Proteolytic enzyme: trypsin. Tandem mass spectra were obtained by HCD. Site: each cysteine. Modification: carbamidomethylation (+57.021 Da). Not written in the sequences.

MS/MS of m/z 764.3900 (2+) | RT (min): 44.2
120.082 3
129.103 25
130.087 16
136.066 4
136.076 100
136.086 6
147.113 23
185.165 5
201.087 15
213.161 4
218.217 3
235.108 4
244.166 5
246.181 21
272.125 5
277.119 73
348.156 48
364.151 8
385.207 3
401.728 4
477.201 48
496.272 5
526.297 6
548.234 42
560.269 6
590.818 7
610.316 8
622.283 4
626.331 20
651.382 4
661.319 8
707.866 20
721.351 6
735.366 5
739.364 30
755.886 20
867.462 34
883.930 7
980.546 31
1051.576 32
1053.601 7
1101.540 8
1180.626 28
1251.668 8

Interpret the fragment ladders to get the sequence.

The precursor's neutral mass is 1526.765 Da, given m/z 764.3900 and charge 2+.

y-ion series, C-terminus onward, starting at 19.018 (water plus a proton):
y1 147.113: +128.095 = K
y2 246.181: +99.068 = V
y4 496.272: +250.091 = perhaps S + Y (order unknown)
y5 610.316: +114.044 = N
y6 739.364: +129.048 = E
y7 867.462: +128.098 = K
y8 980.546: +113.084 = L/I
y9 1051.576: +71.030 = A
y10 1180.626: +129.050 = E
y11 1251.668: +71.042 = A
Between the last y ion and the whole peptide (MH+): 276.10 = perhaps E + F (order unknown)

The b-ion series, read from the N-terminus, with a start of 1.007 (one proton):
b2 277.119: +276.112 = perhaps E + F (order unknown)
b3 348.156: +71.037 = A
b4 477.201: +129.045 = E
b5 548.234: +71.033 = A
b6 661.319: +113.085 = L/I

Sequence with mass gaps: [276.112]AEALKEN[250.091]VK. I and L are not distinguished.

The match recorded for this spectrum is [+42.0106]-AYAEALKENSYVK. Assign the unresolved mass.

The gap of 276.112 is [+42.0106]-AY, calculated 276.111.
The gap of 250.091 is SY, calculated 250.095.
The peptide's calculated mass is 1526.762 Da.

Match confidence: very high, 99%
Peaks accounted for: y(1)-H2O at 129.103, y(1)-NH3 at 130.087, imm(Y) at 136.076, y(1) at 147.113, int(AE) at 201.087, int(YA) at 235.108, y(2) at 246.181, int(AEA) at 272.125, b(2) at 277.119, b(3) at 348.156, int(YAE) at 364.151, int(AEAL) at 385.207, b(4) at 477.201, y(4) at 496.272, y(9)^2 at 526.297, b(5) at 548.234, b(10)^2 at 560.269, y(10)^2 at 590.818, y(5) at 610.316, y(11)^2 at 626.331, b(6) at 661.319, y(12)^2 at 707.866, y(6)-H2O at 721.351, y(6) at 739.364, p-NH3^2 at 755.886, y(7) at 867.462, y(8) at 980.546, y(9) at 1051.576, b(10)-H2O at 1101.540, y(10) at 1180.626, y(11) at 1251.668